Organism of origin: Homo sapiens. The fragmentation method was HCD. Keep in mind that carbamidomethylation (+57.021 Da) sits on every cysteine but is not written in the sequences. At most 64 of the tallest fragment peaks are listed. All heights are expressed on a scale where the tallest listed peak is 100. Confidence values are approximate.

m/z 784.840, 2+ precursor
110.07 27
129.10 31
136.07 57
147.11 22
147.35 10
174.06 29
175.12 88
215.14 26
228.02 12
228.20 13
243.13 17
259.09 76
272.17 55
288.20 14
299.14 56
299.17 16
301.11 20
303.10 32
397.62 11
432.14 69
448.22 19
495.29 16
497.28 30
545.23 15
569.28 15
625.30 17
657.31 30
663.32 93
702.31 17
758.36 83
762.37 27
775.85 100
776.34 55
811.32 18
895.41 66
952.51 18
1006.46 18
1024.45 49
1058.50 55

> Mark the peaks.
* 175.12 = y1
* 758.36 = y6
* 259.09 = EE internal
* 432.14 = b3
* 895.41 = y7
* 272.17 = y2
* 1024.45 = y8
* 303.10 = b2
* 497.28 = y4
* 657.31 = y5
* 174.06 = b1
* 110.07 = immonium H
* 215.14 = EI-CO internal
* 448.22 = y7^2
* 1006.46 = y8-H2O
* 811.32 = b6
* 243.13 = EI internal
* 545.23 = b4
* 569.28 = y9^2

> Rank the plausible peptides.
(+42.01)-MEEIEHTCPQPR (confident)